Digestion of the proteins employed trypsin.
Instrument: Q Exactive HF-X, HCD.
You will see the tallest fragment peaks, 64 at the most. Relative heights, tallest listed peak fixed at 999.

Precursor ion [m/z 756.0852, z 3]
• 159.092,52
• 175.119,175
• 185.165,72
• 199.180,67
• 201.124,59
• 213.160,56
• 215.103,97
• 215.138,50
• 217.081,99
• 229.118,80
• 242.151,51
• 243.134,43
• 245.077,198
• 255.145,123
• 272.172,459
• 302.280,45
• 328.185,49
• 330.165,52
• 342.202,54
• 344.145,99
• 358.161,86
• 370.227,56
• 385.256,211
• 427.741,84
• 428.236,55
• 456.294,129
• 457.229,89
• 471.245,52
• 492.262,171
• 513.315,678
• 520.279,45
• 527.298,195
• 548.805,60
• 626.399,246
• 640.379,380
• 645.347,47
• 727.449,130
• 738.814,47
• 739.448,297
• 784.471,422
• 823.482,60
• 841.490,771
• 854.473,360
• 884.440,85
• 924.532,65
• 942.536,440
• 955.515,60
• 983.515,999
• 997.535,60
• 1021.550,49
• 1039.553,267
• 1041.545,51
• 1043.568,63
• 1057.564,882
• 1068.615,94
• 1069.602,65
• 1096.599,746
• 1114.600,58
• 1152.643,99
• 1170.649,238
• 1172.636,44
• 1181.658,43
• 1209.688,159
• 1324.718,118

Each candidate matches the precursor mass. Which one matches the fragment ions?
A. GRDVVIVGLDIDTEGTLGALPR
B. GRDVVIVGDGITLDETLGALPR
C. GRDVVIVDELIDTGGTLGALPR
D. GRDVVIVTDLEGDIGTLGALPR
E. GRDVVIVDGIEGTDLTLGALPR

GRDVVIVDELIDTGGTLGALPR (C). The matched b and y ions number 12 for A, 11 for B, 24 for C, 15 for D and 13 for E.

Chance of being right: 0.99
Marked peaks:
y1 175.119
internal VI-CO 185.165
internal ID-CO 201.124
internal VI 213.160
internal DV 215.103
internal TL 215.138
internal DT 217.081
internal ID 229.118
internal LGA 242.151
internal EL 243.134
internal DE 245.077
y2-NH3 255.145
y2 272.172
internal IVD 328.185
internal IDT 330.165
internal LID 342.202
internal VDE 344.145
internal DEL 358.161
b7++ 370.227
y3 385.256
b8++ 427.741
y4 456.294
internal IVDE 457.229
internal DELI 471.245
b9++ 492.262
y5 513.315
y11-H2O++ 520.279
b5 527.298
b10++ 548.805
y6 626.399
b6 640.379
y7 727.449
b7 739.448
y8 784.471
y9-H2O 823.482
y9 841.490
b8 854.473
y10-H2O 924.532
y10 942.536
b9 983.515
y11-H2O 1039.553
y11 1057.564
b10 1096.599
y12-H2O 1152.643
y12 1170.649
b11 1209.688
b12 1324.718